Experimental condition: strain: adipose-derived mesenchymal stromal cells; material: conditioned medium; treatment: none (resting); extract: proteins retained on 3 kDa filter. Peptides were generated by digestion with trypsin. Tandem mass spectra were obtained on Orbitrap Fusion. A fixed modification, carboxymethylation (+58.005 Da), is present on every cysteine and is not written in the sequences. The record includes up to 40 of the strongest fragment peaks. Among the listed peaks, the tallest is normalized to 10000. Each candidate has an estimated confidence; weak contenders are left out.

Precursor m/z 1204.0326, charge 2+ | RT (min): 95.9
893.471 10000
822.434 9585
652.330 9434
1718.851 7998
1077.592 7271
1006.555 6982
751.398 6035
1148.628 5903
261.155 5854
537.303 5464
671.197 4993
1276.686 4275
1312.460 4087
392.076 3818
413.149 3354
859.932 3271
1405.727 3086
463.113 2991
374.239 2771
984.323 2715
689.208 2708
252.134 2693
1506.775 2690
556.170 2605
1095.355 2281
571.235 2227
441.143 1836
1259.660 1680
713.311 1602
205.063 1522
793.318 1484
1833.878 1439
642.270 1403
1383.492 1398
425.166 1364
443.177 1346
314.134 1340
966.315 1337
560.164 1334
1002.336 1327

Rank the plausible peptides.
EPACDDPDTEQAALAAVDYINK, 99%

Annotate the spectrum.
y2 = 261.16, int(PDT) = 314.13, y3 = 374.24, int(CDD) = 392.08, b4-H2O = 441.14, int(PDTE) = 443.18, int(ACDD) = 463.11, y4 = 537.30, b5-H2O = 556.17, int(PACDD) = 560.16, int(PDTEQ) = 571.24, int(PDTEQA) = 642.27, y5 = 652.33, b6-H2O = 671.20, b6 = 689.21, y6 = 751.40, y7 = 822.43, y16 2+ = 859.93, y8 = 893.47, b9-H2O = 984.32, b9 = 1002.34, y9 = 1006.56, y10 = 1077.59, y11 = 1148.63, y12-NH3 = 1259.66, y12 = 1276.69, b12-H2O = 1312.46, b13-H2O = 1383.49, y13 = 1405.73, y14 = 1506.78, y16 = 1718.85, y17 = 1833.88

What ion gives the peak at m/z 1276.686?
At m/z 1276.686 the ion is y12, which denotes the last 12 residues (QAALAAVDYINK), charge 1+.